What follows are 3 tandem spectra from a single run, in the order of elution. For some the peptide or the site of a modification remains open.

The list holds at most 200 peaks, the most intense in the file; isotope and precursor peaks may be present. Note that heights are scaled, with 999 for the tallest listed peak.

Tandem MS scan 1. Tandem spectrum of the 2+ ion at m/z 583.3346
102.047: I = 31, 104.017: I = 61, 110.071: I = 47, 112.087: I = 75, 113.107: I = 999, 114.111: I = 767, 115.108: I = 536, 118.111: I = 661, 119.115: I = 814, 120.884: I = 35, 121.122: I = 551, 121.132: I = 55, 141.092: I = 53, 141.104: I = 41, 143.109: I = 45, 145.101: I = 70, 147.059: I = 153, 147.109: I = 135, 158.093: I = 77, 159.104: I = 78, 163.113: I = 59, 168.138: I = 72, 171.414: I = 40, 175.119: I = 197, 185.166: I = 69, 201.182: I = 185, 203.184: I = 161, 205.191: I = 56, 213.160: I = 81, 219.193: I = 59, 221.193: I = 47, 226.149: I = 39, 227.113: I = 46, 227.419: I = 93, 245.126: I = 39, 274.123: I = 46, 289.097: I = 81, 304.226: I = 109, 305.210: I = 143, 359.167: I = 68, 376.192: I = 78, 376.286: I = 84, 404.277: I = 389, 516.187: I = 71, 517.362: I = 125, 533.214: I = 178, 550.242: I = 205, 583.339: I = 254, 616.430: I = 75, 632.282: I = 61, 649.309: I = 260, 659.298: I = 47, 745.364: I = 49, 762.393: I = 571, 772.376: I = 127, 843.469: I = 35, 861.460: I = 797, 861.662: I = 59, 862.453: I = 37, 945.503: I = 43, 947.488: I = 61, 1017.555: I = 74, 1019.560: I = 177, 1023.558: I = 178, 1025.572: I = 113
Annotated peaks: 175.119 is y(1); 376.192 is y(3); 550.242 is y(4); 649.309 is y(5); 762.393 is y(6); 404.277 is b(1); 517.362 is b(2); 616.430 is b(3); 158.093 is y(1)-NH3; 245.126 is y(2)-NH3; 359.167 is y(3)-NH3; 533.214 is y(4)-NH3; 632.282 is y(5)-NH3; 745.364 is y(6)-NH3; 376.286 is a(1); 583.339 is precursor²⁺; 112.087 is R-NH3 immonium; 305.210 is whole tag; 113.107 is reporter ion; 114.111 is reporter ion; 115.108 is reporter ion; 118.111 is reporter ion; 119.115 is reporter ion; 121.122 is reporter ion
Possible peptides:
#1 (itraq8)-VIVC(pam)NSR (0.90)
Mass error: -3.9 ppm | Matched intensity: 65% | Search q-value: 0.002 | Neutral mass: 1164.655 Da | Order taken from the database: N5-S6

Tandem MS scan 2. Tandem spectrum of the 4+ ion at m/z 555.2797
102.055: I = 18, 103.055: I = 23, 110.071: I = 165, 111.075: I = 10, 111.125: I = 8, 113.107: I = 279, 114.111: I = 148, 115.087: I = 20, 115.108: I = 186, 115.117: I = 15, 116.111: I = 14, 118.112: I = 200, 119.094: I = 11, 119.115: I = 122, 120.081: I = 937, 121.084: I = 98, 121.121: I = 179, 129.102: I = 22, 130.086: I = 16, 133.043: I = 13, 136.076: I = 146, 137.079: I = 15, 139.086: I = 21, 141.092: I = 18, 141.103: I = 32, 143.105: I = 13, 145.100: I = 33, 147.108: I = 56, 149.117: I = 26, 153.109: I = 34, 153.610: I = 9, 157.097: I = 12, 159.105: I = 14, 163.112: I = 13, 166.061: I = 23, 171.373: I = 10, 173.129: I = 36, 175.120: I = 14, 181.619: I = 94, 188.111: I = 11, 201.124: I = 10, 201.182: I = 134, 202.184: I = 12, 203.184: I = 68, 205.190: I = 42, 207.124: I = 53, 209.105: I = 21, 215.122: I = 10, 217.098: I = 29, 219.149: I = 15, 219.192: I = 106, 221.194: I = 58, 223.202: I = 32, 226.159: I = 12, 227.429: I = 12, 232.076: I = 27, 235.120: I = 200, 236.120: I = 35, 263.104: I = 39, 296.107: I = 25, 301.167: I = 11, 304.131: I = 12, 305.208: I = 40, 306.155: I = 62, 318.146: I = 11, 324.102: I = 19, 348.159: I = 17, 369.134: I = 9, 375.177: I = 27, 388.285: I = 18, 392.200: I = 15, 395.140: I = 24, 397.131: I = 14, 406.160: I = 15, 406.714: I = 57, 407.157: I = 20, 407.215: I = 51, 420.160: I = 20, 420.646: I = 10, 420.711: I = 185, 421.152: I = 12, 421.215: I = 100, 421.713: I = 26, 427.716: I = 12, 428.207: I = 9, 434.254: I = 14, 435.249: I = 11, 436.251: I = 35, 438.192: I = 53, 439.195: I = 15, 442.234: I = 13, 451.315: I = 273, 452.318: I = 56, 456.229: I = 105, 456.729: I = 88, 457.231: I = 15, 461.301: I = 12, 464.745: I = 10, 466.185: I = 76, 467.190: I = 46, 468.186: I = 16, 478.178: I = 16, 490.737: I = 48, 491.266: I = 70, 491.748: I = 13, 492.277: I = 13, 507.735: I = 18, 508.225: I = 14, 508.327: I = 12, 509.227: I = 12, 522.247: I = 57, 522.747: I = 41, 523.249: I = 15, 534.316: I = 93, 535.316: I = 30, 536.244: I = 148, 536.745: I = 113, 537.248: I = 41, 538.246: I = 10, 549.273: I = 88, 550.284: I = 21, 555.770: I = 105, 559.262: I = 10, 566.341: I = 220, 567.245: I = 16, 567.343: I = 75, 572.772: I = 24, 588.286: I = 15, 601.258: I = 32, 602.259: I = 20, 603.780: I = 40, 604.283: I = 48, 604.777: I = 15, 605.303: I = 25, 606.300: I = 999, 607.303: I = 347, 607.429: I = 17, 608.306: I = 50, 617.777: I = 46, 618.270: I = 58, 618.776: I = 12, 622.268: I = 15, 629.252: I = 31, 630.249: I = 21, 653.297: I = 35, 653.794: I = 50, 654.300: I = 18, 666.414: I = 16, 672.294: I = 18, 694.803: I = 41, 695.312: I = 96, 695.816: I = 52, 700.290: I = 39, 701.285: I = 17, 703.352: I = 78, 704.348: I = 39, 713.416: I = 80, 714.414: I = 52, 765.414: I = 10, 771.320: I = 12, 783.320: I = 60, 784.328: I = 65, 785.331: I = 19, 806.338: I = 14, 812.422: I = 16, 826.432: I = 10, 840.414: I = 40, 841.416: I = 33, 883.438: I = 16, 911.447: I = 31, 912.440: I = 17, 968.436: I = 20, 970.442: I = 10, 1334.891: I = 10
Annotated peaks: 451.315 is y(1); 226.159 is y(1)²⁺; 566.341 is y(2); 713.416 is y(3); 434.254 is b(1); 606.300 is b(2); 703.352 is b(3); 840.414 is b(4); 420.711 is b(4)²⁺; 911.447 is b(5); 456.229 is b(5)²⁺; 536.244 is b(6)²⁺; 617.777 is b(7)²⁺; 653.297 is b(8)²⁺; 588.286 is b(2)-H2O; 694.803 is b(9)-H2O²⁺; 812.422 is a(4); 173.129 is internal-TV-CO; 201.124 is internal-TV; 207.124 is internal-PH-CO; 209.105 is internal-HA; 232.076 is internal-AC(cam); 235.120 is internal-PH; 263.104 is internal-FD; 296.107 is internal-C(cam)Y-CO; 306.155 is internal-PHA; 324.102 is internal-C(cam)Y; 369.134 is internal-HAC(cam); 395.140 is internal-AC(cam)Y; 466.185 is internal-PHAC(cam); 629.252 is internal-PHAC(cam)Y; 700.290 is internal-PHAC(cam)YA; 102.055 is E immonium; 110.071 is H immonium; 133.043 is C(cam) immonium; 136.076 is Y immonium; 113.107 is reporter ion; 114.111 is reporter ion; 115.108 is reporter ion; 115.117 is reporter ion; 116.111 is reporter ion; 118.112 is reporter ion; 119.115 is reporter ion; 121.121 is reporter ion; 111.075 is H immonium iso1; 137.079 is Y immonium iso1; 421.215 is b(4)²⁺ iso1; 421.713 is b(4)²⁺ iso2; 452.318 is y(1) iso1; 456.729 is b(5)²⁺ iso1; 457.231 is b(5)²⁺ iso2; 467.190 is internal-PHAC(cam) iso1; 536.745 is b(6)²⁺ iso1; 537.248 is b(6)²⁺ iso2; 567.343 is y(2) iso1; 607.303 is b(2) iso1; 608.306 is b(2) iso2; 653.794 is b(8)²⁺ iso1; 654.300 is b(8)²⁺ iso2; 714.414 is y(3) iso1; 841.416 is b(4) iso1
Possible peptides:
#1 (itraq8)-ED(cam)PHAC(cam)YATVFDK(itraq8) (0.55)
#2 (itraq8)-E(cam)DPHAC(cam)YATVFDK(itraq8) (0.20)
Positional isomers that this scan does not fully resolve.
Neutral mass: 2217.090 Da

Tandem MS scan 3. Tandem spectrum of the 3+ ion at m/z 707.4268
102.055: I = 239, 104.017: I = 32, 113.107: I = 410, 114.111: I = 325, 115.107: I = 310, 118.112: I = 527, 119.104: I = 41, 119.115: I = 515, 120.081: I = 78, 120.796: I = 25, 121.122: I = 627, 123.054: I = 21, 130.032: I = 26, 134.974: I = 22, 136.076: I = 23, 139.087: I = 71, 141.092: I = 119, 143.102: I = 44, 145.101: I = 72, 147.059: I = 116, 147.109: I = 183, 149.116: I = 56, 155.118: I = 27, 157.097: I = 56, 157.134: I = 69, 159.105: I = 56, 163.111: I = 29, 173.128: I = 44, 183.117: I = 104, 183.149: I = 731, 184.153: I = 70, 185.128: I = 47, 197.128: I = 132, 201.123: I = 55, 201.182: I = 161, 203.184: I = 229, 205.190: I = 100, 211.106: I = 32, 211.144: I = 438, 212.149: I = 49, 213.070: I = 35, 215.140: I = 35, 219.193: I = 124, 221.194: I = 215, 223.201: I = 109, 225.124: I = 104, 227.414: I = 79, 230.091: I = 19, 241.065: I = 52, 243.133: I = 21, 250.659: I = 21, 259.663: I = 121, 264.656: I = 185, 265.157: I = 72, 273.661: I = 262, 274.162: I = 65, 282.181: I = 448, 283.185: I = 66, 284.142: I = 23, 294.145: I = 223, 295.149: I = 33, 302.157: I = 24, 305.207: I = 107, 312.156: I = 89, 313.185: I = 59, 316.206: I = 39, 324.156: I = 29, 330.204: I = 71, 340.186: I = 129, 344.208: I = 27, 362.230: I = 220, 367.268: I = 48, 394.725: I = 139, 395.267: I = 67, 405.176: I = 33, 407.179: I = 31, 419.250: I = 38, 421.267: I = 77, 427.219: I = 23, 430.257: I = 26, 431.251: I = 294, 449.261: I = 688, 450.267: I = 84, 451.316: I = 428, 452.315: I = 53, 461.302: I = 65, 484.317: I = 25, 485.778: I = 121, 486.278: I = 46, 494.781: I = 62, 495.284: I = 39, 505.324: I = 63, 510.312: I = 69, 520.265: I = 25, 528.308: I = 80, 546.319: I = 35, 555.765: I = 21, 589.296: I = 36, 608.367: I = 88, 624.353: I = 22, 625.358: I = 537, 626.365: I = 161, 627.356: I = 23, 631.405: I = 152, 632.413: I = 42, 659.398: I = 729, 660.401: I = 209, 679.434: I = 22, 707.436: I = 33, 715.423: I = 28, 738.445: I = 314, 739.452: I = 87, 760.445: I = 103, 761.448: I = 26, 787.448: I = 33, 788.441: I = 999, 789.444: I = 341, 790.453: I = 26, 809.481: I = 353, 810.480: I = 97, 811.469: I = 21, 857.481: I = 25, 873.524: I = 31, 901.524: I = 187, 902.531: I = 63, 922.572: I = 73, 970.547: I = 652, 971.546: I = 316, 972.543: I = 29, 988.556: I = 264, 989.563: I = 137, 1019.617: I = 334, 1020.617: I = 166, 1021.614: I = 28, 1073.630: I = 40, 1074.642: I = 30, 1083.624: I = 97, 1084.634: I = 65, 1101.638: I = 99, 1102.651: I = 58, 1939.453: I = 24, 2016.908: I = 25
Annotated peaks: 451.316 is y(1); 625.358 is y(2); 313.185 is y(2)²⁺; 738.445 is y(3); 809.481 is y(4); 922.572 is y(5); 1019.617 is y(6); 510.312 is y(6)²⁺; 362.230 is b(1); 449.261 is b(2); 546.319 is b(3); 659.398 is b(4); 788.441 is b(5); 901.524 is b(6); 988.556 is b(7); 1101.638 is b(8); 431.251 is b(2)-H2O; 528.308 is b(3)-H2O; 970.547 is b(7)-H2O; 1083.624 is b(8)-H2O; 421.267 is a(2); 631.405 is a(4); 760.445 is a(5); 873.524 is a(6); 157.134 is internal-IA-CO; 173.128 is internal-IS-CO; 183.149 is internal-PI-CO; 185.128 is internal-IA; 201.123 is internal-IS; 211.144 is internal-PI; 225.124 is internal-IE-H2O; 243.133 is internal-IE; 282.181 is internal-PIA; 340.186 is internal-PIE; 427.219 is internal-SPIE; 102.055 is E immonium; 113.107 is reporter ion; 114.111 is reporter ion; 115.107 is reporter ion; 118.112 is reporter ion; 119.104 is reporter ion; 119.115 is reporter ion; 121.122 is reporter ion; 184.153 is internal-PI-CO iso1; 212.149 is internal-PI iso1; 283.185 is internal-PIA iso1; 450.267 is b(2) iso1; 452.315 is y(1) iso1; 626.365 is y(2) iso1; 632.413 is a(4) iso1; 660.401 is b(4) iso1; 739.452 is y(3) iso1; 761.448 is a(5) iso1; 789.444 is b(5) iso1; 790.453 is b(5) iso2; 810.480 is y(4) iso1; 902.531 is b(6) iso1; 971.546 is b(7)-H2O iso1; 972.543 is b(7)-H2O iso2; 989.563 is b(7) iso1; 1020.617 is y(6) iso1; 1021.614 is y(6) iso2; 1084.634 is b(8)-H2O iso1
Possible peptides:
#1 (itraq8)-GSPIEISLPIALC(pam)K(itraq8) (0.90)
Mass error: +2.3 ppm | Matched intensity: 73% | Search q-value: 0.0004 | Neutral mass: 2119.259 Da | Order taken from the database: none

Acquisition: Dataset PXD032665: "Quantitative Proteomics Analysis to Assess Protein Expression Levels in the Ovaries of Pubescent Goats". Source organism: Capra hircus. The sample: strain: Anhui white goat; material: ovary; itraq mix: prepubertal and pubertal ovaries. Protein digestion was performed with trypsin. Instrument used: Q Exactive HF.